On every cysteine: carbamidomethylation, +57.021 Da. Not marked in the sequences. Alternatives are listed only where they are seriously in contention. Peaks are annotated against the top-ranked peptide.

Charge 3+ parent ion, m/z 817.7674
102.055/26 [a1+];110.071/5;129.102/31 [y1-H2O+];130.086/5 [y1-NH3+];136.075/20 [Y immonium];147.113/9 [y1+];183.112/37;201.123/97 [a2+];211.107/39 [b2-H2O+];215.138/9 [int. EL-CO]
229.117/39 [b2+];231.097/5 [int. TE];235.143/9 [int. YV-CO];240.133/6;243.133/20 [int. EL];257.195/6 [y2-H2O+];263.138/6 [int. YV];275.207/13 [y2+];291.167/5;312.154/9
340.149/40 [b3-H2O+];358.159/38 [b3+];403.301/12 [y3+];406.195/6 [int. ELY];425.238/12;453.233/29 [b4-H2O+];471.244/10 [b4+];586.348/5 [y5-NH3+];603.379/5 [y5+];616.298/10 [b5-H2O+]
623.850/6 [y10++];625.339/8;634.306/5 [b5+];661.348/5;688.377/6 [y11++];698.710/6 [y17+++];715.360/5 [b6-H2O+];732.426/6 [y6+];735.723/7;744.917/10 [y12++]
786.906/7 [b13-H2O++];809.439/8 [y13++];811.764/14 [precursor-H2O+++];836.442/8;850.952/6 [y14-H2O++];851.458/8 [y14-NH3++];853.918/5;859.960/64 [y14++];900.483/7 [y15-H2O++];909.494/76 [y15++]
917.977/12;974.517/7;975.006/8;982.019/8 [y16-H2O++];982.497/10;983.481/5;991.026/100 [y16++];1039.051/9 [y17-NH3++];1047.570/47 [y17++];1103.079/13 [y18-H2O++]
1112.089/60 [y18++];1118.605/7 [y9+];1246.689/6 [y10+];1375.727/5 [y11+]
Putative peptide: EVELYVTEIEKEKEEAEKKK, probability 99%
PTMs: none; Formula: C108H179N25O39; Calculated mass: 2450.2792 Da; Precursor mass error: +0.5 ppm; Share of listed intensity explained: 87%; Bond coverage: 15 of 19; From protein: Proteasome subunit alpha-type 8 (PSMA8, Q8TAA3); Protein positions: 232-251; Organism: Homo sapiens; Measured neutral mass: 2450.280 Da; Order not fixed by the main ion series: E1-V2, E12-E14, A16-E17

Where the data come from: Derived from Homo sapiens. The sample: material: ejaculated spermatozoa. The proteins were cleaved with trypsin. Precursor fragmentation: HCD.